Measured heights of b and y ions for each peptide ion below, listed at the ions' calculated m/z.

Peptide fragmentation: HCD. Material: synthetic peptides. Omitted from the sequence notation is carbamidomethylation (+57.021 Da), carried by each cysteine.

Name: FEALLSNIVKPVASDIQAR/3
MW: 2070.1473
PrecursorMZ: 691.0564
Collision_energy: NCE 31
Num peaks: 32
175.119 4 y(1)
246.156 1 y(2)
277.118 100 b(2)
345.182 1 y(6)++
348.155 78 b(3)
374.215 2 y(3)
461.239 18 b(4)
478.762 16 y(9)++
487.299 17 y(4)
542.809 19 y(10)++
574.324 4 b(5)
592.343 6 y(11)++
602.326 4 y(5)
648.885 4 y(12)++
661.356 1 b(6)
689.358 10 y(6)
705.907 11 y(13)++
749.423 57 y(14)++
760.395 18 y(7)
775.398 2 b(7)
805.965 58 y(15)++
859.463 5 y(8)
862.507 36 y(16)++
888.483 3 b(8)
898.025 98 y(17)++
956.516 90 y(9)
962.547 16 y(18)++
987.551 2 b(9)
1084.611 19 y(10)
1183.679 12 y(11)
1296.763 1 y(12)
1497.838 1 y(14)

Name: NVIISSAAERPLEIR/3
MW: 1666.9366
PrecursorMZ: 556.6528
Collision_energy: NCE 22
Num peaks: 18
175.119 1 y(1)
214.119 24 b(2)
288.203 2 y(2)
327.203 13 b(3)
392.245 1 y(6)++
417.246 1 y(3)
440.287 2 b(4)
492.285 1 y(8)++
521.288 1 b(10)++
527.319 1 b(5)
527.804 1 y(9)++
530.330 1 y(4)
571.320 6 y(10)++
614.836 26 y(11)++
627.382 1 y(5)
671.378 50 y(12)++
727.920 100 y(13)++
777.454 1 y(14)++

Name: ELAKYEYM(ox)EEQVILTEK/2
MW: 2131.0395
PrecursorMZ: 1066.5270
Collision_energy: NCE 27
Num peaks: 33
147.113 19 y(1)
243.134 20 b(2)
276.155 31 y(2)
314.171 20 b(3)
377.203 89 y(3)
442.266 29 b(4)
490.287 100 y(4)
603.371 47 y(5)
605.329 41 b(5)
702.440 16 y(6)
715.811 28 b(11)++
734.372 42 b(6)
765.345 36 b(12)++
821.887 16 b(13)++
830.498 16 y(7)
878.429 10 b(14)++
897.435 20 b(7)
909.945 65 y(14)++
928.953 5 b(15)++
945.464 42 y(15)++
959.541 19 y(8)
1002.006 11 y(16)++
1044.471 8 b(8)
1088.583 28 y(9)
1235.619 23 y(10)
1302.556 7 b(10)
1398.682 49 y(11)
1430.614 14 b(11)
1527.725 45 y(12)
1529.683 35 b(12)
1642.767 27 b(13)
1690.788 57 y(13)
1755.851 19 b(14)

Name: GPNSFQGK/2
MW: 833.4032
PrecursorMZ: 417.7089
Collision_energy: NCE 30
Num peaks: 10
147.113 80 y(1)
155.081 48 b(2)
204.134 72 y(2)
269.124 6 b(3)
332.193 27 y(3)
356.156 4 b(4)
389.198 43 y(7)++
479.261 29 y(4)
566.293 74 y(5)
680.336 100 y(6)

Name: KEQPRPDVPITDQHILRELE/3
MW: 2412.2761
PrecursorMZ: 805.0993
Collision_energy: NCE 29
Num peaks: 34
148.060 58 y(1)
258.145 15 b(2)
261.145 21 y(2)
426.222 26 b(7)++
455.261 55 y(7)++
475.756 23 b(8)++
519.291 12 y(8)++
524.283 49 b(9)++
546.288 33 y(4)
580.825 41 b(10)++
627.328 26 y(10)++
631.349 15 b(11)++
659.372 86 y(5)
688.862 40 b(12)++
732.396 28 y(12)++
752.891 13 b(13)++
772.456 100 y(6)
781.930 24 y(13)++
821.421 57 b(14)++
851.437 51 b(7)
877.963 45 b(15)++
909.515 63 y(7)
934.505 23 b(16)++
950.505 52 b(8)
1014.547 29 y(17)++
1037.574 22 y(8)
1077.077 16 b(18)++
1078.577 22 y(18)++
1133.619 13 b(19)++
1143.098 25 y(19)++
1152.601 25 y(9)
1160.642 18 b(10)
1253.648 27 y(10)
1376.717 23 b(12)

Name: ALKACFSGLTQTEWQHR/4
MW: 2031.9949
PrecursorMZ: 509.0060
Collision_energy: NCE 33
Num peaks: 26
175.119 42 y(1)
185.128 18 b(2)
272.649 4 b(5)++
312.178 46 y(2)
313.223 3 b(3)
313.662 11 y(4)++
346.183 4 b(6)++
384.261 9 b(4)
389.699 4 b(7)++
428.707 13 y(6)++
440.236 38 y(3)
492.736 11 y(7)++
543.260 46 y(8)++
544.291 42 b(5)
616.965 5 y(15)+++
620.302 5 b(16)+++
626.316 81 y(4)
628.313 25 y(10)++
671.829 12 y(11)++
691.360 18 b(6)
755.358 56 y(5)
835.413 11 b(8)
856.406 100 y(6)
984.465 29 y(7)
1085.512 27 y(8)
1342.650 3 y(11)

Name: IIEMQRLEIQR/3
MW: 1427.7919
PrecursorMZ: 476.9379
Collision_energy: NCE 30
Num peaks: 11
175.119 3 y(1)
227.175 5 b(2)
303.178 1 y(2)
356.218 1 b(3)
407.748 1 y(6)++
416.262 2 y(3)
471.778 2 y(7)++
537.298 15 y(8)++
545.304 1 y(4)
601.819 100 y(9)++
658.361 42 y(10)++

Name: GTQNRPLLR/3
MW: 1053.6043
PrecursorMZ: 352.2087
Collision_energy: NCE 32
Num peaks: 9
159.076 15 b(2)
175.119 97 y(1)
249.674 10 y(4)++
288.203 28 y(2)
327.724 11 y(5)++
384.746 59 y(6)++
401.287 21 y(3)
448.775 100 y(7)++
498.340 78 y(4)

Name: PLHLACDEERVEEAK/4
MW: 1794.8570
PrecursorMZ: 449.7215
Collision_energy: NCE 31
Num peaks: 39
147.113 36 y(1)
174.605 5 b(3)++
211.144 9 b(2)
218.150 60 y(2)
231.147 23 b(4)++
266.666 20 b(5)++
346.681 6 b(6)++
347.193 8 y(3)
348.203 100 b(3)
366.206 5 y(6)++
404.195 18 b(7)++
407.861 4 b(10)+++
422.187 9 y(10)+++
430.727 28 y(7)++
440.884 2 b(11)+++
445.866 1 y(11)+++
461.287 34 b(4)
468.716 4 b(8)++
476.235 5 y(4)
483.898 9 b(12)+++
495.249 24 y(8)++
526.912 3 b(13)+++
529.247 20 y(13)+++
532.324 18 b(5)
552.762 46 y(9)++
566.942 21 y(14)+++
575.304 5 y(5)
611.288 6 b(10)++
632.777 97 y(10)++
660.822 3 b(11)++
668.296 47 y(11)++
692.355 3 b(6)
724.838 20 y(12)++
725.343 28 b(12)++
731.405 3 y(6)
789.865 10 b(13)++
807.382 4 b(7)
860.447 1 y(7)
1104.517 2 y(9)

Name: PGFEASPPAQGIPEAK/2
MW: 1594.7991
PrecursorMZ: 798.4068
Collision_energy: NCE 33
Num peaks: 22
147.113 20 y(1)
155.081 63 b(2)
218.150 33 y(2)
302.150 39 b(3)
431.193 44 b(4)
444.245 100 y(4)
502.230 19 b(5)
504.280 12 y(10)++
589.262 21 b(6)
614.351 13 y(6)
686.314 6 b(7)
742.409 5 y(7)
783.367 4 b(8)
813.446 5 y(8)
910.499 17 y(9)
982.463 5 b(10)
1007.552 79 y(10)
1039.484 6 b(11)
1094.584 19 y(11)
1152.568 7 b(12)
1165.621 9 y(12)
1294.664 5 y(13)

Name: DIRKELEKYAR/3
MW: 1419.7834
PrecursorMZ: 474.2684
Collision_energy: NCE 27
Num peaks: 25
175.119 17 y(1)
205.113 2 y(3)++
229.118 4 b(2)
246.156 14 y(2)
269.161 31 y(4)++
321.682 14 b(5)++
333.682 12 y(5)++
378.224 23 b(6)++
385.219 5 b(3)
390.224 50 y(6)++
409.219 100 y(3)
442.745 29 b(7)++
454.745 6 y(7)++
506.793 73 b(8)++
513.314 10 b(4)
518.793 7 y(8)++
537.314 70 y(4)
588.325 15 b(9)++
596.844 16 y(9)++
623.843 9 b(10)++
642.357 27 b(5)
666.357 24 y(5)
755.441 11 b(6)
779.441 7 y(6)
884.484 19 b(7)

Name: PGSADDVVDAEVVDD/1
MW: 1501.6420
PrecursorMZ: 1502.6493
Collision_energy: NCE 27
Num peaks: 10
428.178 31 b(5)
543.205 44 b(6)
642.273 60 b(7)
741.341 81 b(8)
856.368 73 b(9)
927.405 36 b(10)
1056.448 100 b(11)
1155.516 89 b(12)
1254.585 54 b(13)
1369.612 36 b(14)

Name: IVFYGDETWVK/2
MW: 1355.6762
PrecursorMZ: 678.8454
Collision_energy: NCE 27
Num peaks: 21
147.113 5 y(1)
213.160 79 b(2)
246.181 4 y(2)
360.228 20 b(3)
432.261 6 y(3)
499.235 3 y(8)++
523.292 1 b(4)
533.308 7 y(4)
572.769 14 y(9)++
580.313 1 b(5)
622.303 1 y(10)++
662.351 7 y(5)
777.378 6 y(6)
824.383 1 b(7)
834.399 67 y(7)
925.430 1 b(8)
997.463 47 y(8)
1111.510 1 b(9)
1144.531 100 y(9)
1210.578 1 b(10)
1243.599 8 y(10)